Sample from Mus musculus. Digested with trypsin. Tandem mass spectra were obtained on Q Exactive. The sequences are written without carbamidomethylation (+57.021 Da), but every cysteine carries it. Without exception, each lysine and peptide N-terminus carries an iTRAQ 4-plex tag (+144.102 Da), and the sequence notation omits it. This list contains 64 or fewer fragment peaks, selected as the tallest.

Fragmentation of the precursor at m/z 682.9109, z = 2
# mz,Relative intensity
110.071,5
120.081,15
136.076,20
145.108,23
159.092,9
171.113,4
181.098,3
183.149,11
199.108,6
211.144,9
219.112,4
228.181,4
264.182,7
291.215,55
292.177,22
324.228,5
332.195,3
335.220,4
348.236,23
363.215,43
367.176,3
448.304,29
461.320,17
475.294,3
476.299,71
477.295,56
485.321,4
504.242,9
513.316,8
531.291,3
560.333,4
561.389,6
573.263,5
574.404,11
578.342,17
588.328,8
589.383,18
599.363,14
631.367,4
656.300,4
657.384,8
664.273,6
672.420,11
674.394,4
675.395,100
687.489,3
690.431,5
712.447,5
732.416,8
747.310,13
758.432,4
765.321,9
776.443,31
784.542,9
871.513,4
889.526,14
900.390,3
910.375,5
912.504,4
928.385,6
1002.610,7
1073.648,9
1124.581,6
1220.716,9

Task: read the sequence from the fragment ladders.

Precursor (2+) at m/z 682.9109: neutral mass 1363.807 Da.

y ions, from the C-terminus, starting at water plus a proton (19.018):
y1 291.215: +272.197 = K(+144.10)
y2 477.295: +186.080 = W
y3 578.342: +101.047 = T
y4 675.395: +97.053 = P
y5 776.443: +101.048 = T
y6 889.526: +113.083 = L/I
y7 1002.610: +113.084 = L/I
y8 1073.648: +71.038 = A
Going from the last y ion to the whole peptide (MH+): 291.17 = F with the terminal +144.10

b ladder (N-terminus first), start = proton (1.007):
b1 292.177: +291.170 = F with the terminal +144.10
b2 363.215: +71.038 = A
b3 476.299: +113.084 = L/I
b4 589.383: +113.084 = L/I
b5 690.431: +101.048 = T

With a calculated mass of 1363.811 Da, FALLTPTWK is the matched peptide. These steps cannot tell L from I.

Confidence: 99%
Annotation: 120.081: F immonium, 145.108: cleaved tag, 159.092: W immonium, 171.113: internal TP-CO, 181.098: internal TP-H2O, 199.108: internal TP, 264.182: a1, 291.215: y1, 292.177: b1, 335.220: a2, 363.215: b2, 448.304: a3, 476.299: b3, 477.295: y2, 560.333: y3-H2O, 561.389: a4, 578.342: y3, 589.383: b4, 657.384: y4-H2O, 672.420: b5-H2O, 674.394: p-NH3²⁺, 675.395: y4, 690.431: b5, 758.432: y5-H2O, 776.443: y5, 871.513: y6-H2O, 889.526: y6, 1002.610: y7, 1073.648: y8